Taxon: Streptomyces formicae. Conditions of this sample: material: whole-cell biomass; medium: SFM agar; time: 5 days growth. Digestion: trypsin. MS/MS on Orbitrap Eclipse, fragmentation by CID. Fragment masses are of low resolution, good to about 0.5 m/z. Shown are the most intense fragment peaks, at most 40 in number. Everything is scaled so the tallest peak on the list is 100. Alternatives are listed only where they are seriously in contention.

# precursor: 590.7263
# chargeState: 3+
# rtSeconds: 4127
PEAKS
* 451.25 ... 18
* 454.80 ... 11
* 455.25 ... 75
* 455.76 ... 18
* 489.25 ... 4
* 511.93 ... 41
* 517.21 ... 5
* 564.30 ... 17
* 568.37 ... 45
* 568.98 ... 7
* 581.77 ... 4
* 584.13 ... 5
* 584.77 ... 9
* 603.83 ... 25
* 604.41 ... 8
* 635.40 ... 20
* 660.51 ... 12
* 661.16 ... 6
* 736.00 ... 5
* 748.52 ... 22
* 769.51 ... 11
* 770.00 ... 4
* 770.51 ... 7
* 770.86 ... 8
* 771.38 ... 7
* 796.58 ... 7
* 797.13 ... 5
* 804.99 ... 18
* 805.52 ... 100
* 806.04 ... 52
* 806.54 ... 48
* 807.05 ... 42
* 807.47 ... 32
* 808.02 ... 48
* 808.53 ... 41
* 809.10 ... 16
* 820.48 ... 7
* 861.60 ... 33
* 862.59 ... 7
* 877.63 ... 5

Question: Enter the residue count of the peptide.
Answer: It has 8 residues.

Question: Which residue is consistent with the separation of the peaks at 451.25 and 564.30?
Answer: The residue matching the gap of 113.05 is leucine or isoleucine (L/I), residue mass 113.08.

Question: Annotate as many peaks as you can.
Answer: 451.25 is y(1), 564.30 is y(2), 635.40 is y(3), 748.52 is y(4), 861.60 is y(5), 455.25 is b(3)++, 511.93 is b(4)++, 568.37 is b(5)++, 603.83 is b(6)++, 660.51 is b(7)++, 584.77 is p-H2O+++, 862.59 is y(5) M+1

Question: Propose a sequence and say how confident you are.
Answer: [+304.2071]-GK[+304.2071]DILALK[+304.2071]
Conf.: very high, 99%
Also possible: none found

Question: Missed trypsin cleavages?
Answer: The enzyme failed to cut after K2, giving a count of 1.